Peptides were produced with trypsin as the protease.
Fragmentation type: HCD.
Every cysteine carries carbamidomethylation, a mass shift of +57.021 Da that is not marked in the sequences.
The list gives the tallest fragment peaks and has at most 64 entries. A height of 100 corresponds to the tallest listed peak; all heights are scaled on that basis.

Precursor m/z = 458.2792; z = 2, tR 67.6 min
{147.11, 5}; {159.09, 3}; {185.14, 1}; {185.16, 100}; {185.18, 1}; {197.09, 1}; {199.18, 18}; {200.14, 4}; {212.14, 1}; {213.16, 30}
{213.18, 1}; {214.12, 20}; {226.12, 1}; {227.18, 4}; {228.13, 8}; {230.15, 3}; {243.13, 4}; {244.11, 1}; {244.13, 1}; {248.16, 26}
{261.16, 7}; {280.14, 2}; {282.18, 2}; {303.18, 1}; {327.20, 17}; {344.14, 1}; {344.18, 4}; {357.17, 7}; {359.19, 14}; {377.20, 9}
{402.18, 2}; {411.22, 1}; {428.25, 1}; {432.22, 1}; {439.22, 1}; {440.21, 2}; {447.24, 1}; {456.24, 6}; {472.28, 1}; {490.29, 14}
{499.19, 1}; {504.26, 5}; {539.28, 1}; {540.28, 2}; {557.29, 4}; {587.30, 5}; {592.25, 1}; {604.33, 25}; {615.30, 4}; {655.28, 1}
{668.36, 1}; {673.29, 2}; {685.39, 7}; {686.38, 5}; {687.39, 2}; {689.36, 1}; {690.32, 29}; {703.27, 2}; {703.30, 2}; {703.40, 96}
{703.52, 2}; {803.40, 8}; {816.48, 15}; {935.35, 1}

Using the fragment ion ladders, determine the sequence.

Taking the precursor at m/z 458.2792 with its charge of 2+, we get a neutral mass of 914.544 Da.

y ions read from the C-terminal end; the starting point is water plus a proton (19.018):
y1 147.11: +128.09 = K
y2 248.16: +101.05 = T
y3 377.20: +129.04 = E
y4 490.29: +113.09 = L/I
y5 604.33: +114.04 = N
y6 703.40: +99.07 = V
y7 816.48: +113.08 = L/I
Going from the last y ion to the whole peptide (MH+): 99.07 = V

Matched peptide: VIVNLETK. Calculated mass: 914.544 Da. The mass differences alone cannot distinguish L from I.

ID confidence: 0.99
What each peak is: y1 (147.11), a2 (185.16), internal NL-CO (200.14), b2 (213.16), internal VN (214.12), internal NL (228.13), y2-H2O (230.15), internal LE (243.13), y2 (248.16), internal IVN (327.20), internal LET (344.18), internal NLE (357.17), y3-H2O (359.19), y3 (377.20), internal VNLE (456.24), y4-H2O (472.28), y4 (490.29), y5-NH3 (587.30), y5 (604.33), y6-H2O (685.39), y6 (703.40), y7 (816.48)